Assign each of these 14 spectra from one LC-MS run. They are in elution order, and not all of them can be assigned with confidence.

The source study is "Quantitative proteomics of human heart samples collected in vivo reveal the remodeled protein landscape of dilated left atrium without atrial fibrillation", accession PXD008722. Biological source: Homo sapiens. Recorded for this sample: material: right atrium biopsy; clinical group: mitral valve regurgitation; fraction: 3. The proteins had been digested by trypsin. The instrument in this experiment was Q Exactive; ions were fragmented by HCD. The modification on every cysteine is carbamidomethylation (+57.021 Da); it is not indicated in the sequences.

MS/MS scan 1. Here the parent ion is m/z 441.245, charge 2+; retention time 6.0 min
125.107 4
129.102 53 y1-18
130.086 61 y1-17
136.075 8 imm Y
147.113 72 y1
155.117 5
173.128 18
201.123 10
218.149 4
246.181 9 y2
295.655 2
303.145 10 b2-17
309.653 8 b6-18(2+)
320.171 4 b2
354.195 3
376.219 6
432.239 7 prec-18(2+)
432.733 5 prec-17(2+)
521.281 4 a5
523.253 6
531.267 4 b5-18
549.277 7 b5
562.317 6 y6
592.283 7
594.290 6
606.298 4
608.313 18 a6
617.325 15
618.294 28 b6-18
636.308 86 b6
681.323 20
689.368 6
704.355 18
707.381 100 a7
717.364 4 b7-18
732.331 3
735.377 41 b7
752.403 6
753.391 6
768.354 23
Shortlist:
  YRAGTSVK, 0.98
Apparently also in the isolation window: LSSAM[+15.9949]SAAK (2+), giving 201.123 b2 | 218.149 y2 | 376.219 y4 | 523.253 y5 | 594.290 y6 | 681.323 y7 | 768.354 y8

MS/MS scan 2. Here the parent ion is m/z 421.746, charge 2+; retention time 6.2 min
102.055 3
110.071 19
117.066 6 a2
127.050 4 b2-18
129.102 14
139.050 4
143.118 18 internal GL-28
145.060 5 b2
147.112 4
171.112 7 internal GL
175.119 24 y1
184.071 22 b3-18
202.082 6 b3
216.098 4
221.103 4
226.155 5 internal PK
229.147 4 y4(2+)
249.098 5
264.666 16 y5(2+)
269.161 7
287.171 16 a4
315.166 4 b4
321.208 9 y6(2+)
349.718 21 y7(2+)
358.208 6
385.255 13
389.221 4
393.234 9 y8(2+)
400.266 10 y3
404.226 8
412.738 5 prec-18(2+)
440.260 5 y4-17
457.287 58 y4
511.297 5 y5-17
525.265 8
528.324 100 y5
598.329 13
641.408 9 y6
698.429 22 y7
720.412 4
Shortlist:
  GSGLAGPKR, 0.99

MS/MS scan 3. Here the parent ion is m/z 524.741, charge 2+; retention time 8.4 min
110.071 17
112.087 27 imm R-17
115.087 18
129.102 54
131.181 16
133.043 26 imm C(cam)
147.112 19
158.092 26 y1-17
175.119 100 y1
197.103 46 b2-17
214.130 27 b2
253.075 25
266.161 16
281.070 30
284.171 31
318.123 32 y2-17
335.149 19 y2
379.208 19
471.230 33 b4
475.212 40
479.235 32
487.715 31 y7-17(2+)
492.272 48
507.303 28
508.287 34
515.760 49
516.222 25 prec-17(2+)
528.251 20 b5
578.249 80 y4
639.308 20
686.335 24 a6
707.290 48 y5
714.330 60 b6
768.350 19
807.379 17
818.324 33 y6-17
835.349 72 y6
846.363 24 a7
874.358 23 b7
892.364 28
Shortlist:
  GRQEGWCR, 0.99

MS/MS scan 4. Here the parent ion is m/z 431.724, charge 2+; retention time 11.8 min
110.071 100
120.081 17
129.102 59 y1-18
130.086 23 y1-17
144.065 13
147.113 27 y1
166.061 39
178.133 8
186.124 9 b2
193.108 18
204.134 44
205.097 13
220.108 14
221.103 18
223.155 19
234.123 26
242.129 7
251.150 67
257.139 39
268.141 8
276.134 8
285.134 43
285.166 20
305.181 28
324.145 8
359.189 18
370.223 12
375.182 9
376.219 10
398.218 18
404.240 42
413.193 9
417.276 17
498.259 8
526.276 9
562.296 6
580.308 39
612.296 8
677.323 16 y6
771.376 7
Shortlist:
  KGTAGDWK, 0.80

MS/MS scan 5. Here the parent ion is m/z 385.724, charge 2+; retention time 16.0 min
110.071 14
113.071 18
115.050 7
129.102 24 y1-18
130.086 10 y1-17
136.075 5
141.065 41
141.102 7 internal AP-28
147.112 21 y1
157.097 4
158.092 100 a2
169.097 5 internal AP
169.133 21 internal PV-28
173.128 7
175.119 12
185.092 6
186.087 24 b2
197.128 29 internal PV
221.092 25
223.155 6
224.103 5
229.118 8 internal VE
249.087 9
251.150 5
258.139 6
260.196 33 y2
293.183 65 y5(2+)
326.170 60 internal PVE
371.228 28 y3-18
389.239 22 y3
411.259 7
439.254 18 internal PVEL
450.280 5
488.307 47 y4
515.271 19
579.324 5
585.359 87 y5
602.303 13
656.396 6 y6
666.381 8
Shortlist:
  NAPVELK, 0.99

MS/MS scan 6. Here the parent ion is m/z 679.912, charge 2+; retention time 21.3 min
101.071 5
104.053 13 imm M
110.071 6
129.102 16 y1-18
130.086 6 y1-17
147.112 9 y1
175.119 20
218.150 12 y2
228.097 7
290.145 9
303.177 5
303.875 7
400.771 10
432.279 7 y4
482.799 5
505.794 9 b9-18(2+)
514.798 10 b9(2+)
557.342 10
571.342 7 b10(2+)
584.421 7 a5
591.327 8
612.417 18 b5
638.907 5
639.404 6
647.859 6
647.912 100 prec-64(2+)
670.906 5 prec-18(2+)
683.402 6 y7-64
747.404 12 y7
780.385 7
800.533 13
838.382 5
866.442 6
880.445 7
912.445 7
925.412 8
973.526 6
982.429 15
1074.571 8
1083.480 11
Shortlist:
  RTLKIPAM[+15.9949]TIAK, 0.90

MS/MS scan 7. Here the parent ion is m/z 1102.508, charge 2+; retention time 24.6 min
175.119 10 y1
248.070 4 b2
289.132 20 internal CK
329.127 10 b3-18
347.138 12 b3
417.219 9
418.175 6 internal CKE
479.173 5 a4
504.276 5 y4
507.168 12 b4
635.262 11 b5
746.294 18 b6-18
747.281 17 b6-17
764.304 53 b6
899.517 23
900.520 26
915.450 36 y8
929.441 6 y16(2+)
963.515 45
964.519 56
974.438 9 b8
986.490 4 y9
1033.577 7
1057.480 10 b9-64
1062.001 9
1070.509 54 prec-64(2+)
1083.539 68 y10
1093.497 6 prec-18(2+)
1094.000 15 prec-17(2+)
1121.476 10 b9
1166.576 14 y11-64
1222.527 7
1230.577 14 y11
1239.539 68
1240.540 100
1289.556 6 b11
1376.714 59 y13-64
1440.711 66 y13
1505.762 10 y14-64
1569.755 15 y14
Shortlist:
  CSVCKEPIM[+15.9949]PAPGQEETVR, 0.99

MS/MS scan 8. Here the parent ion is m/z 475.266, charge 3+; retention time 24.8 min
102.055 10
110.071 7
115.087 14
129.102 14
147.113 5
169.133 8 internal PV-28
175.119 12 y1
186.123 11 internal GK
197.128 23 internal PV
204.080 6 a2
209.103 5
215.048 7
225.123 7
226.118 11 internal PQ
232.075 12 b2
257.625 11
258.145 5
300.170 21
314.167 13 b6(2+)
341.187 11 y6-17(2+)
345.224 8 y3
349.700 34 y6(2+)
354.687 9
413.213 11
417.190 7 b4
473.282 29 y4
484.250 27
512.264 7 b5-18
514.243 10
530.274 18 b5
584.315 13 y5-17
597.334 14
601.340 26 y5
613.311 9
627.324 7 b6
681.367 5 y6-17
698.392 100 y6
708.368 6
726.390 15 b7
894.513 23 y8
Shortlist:
  ACGKIPVPQQVAR, 0.99

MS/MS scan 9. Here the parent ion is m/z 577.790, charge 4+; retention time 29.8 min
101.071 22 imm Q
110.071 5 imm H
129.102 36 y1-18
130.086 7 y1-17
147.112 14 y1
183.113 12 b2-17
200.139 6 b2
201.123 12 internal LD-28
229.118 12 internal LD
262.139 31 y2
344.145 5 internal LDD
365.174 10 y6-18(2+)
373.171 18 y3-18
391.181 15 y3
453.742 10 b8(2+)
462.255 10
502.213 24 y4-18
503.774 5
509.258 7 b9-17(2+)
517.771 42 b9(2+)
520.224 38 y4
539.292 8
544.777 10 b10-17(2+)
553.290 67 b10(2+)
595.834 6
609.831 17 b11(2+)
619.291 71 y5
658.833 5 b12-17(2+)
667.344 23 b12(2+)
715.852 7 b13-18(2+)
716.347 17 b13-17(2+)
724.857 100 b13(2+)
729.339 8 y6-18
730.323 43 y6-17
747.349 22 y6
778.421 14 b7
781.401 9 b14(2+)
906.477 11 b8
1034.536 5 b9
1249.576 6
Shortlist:
  KALQEAHQQALDDLQVEEDK, 0.99

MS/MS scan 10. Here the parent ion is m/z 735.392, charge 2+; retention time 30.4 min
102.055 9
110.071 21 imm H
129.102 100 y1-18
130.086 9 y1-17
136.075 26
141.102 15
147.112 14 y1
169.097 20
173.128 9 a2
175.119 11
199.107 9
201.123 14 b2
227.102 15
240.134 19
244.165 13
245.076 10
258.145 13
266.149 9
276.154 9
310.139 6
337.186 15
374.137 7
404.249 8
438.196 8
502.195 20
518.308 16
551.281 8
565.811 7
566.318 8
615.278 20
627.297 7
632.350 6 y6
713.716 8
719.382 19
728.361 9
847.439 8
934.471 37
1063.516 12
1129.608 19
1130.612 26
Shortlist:
  TVVVAAHCVTDLGK, 0.60

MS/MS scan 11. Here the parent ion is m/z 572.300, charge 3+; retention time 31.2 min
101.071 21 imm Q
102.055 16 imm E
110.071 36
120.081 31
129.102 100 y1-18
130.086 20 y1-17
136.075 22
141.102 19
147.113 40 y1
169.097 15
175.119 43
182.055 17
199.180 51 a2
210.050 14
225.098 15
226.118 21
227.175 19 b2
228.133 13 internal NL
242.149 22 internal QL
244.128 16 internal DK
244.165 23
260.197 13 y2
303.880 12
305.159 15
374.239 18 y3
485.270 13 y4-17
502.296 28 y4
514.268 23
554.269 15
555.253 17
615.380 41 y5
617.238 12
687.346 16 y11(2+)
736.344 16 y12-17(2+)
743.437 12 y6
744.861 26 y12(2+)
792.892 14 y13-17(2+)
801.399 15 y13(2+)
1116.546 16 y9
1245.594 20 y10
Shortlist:
  ILDKEEDEQLQNLK, 0.99

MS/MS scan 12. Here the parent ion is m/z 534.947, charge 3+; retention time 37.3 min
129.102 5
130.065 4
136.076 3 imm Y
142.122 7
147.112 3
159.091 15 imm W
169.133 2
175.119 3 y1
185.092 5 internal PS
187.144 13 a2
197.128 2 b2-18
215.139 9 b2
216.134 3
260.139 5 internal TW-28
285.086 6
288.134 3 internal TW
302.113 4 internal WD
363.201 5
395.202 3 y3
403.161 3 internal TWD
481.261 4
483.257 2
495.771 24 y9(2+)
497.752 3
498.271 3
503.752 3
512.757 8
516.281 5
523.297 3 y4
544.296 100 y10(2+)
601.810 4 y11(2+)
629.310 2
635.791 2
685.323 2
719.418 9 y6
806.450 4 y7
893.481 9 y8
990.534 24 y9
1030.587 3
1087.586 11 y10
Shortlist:
  ITWDPPSSPVKGYR, 0.99

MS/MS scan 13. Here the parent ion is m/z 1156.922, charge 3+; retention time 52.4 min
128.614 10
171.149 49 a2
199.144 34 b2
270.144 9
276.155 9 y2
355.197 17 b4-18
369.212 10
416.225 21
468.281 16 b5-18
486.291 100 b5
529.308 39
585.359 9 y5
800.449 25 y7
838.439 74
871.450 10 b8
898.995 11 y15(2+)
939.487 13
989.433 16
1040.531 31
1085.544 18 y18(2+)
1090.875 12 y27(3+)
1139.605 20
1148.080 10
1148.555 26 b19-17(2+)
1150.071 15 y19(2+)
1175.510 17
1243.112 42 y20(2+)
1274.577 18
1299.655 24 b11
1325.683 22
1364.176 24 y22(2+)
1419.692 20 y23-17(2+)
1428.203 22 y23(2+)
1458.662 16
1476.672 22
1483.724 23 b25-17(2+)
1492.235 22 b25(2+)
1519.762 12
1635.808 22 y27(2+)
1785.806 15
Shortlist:
  VVSSLQQEIWEEEDLNRKEIQDSQVPLEK, 0.90

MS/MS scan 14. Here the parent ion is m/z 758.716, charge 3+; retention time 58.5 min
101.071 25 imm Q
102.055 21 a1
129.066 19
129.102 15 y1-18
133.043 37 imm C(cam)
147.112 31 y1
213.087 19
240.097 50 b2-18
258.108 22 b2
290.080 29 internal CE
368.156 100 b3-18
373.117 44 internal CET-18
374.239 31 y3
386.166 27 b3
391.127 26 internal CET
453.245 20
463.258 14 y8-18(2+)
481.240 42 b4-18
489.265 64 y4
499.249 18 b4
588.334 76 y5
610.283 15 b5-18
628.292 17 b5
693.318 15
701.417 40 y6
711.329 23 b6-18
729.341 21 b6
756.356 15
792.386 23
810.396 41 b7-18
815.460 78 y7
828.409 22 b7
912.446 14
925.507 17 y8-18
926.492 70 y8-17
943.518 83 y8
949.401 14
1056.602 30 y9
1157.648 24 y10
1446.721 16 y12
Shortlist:
  EQQIETVCETIQNLVDNIK, 0.99